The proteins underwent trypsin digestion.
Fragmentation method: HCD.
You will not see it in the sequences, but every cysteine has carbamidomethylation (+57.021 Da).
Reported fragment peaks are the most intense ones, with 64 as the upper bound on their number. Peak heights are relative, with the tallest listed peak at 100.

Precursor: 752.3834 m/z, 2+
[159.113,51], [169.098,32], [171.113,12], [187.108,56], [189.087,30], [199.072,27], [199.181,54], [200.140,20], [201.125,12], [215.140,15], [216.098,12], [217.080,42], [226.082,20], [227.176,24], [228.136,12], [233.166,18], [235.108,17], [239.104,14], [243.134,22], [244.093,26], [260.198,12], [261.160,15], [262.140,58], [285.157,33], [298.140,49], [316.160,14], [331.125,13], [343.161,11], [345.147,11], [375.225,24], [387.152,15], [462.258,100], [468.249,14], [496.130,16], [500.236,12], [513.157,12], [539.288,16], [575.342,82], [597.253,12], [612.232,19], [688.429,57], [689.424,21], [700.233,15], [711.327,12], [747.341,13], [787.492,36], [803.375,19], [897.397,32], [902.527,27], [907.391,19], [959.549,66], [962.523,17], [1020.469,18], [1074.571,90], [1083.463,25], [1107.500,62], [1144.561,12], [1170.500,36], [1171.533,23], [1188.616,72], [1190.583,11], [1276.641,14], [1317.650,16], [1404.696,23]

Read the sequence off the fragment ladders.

The precursor appears at m/z 752.3834 with charge 2+; its neutral mass is 1502.752 Da.

y ladder (C-terminus first), start = water + proton (19.018):
y2 262.140: +243.122 = a gap consistent with D + K, or R + S
y3 375.225: +113.085 = L/I
y4 462.258: +87.033 = S
y5 575.342: +113.084 = L/I
y6 688.429: +113.087 = L/I
y7 787.492: +99.063 = V
y8 902.527: +115.035 = D
y9 959.549: +57.022 = G
y10 1074.571: +115.022 = maybe D
y11 1188.616: +114.045 = N
y12 1317.650: +129.034 = E
y13 1404.696: +87.046 = S
Taking the last y ion from MH+ leaves 99.06 = V

So far the sequence reads VSEN{115.022}GDVLLSL{243.122}, with masses in place of the unread parts. L = Leu or Ile.

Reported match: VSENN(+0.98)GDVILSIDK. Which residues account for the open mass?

115.022 Da is N(+0.98), whose residues add up to 115.027.
243.122 Da is DK, whose residues add up to 243.122.
The peptide's calculated mass is 1502.746 Da.

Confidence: 98%
Peak identities: 462.258 y4, 1074.571 y10, 575.342 y5, 1188.616 y11, 959.549 y9, 262.140 y2, 688.429 y6, 187.108 b2, 199.181 int IL-28, 159.113 a2, 298.140 b3-18, 787.492 y7, 169.098 b2-18, 902.527 y8, 244.093 int EN, 227.176 int IL, 375.225 y3, 1404.696 y13, 226.082 int EN-18, 1317.650 y12, 387.152 int N(+0.98)GDV, 331.125 int SEN, 201.125 int LS, 216.098 int EN-28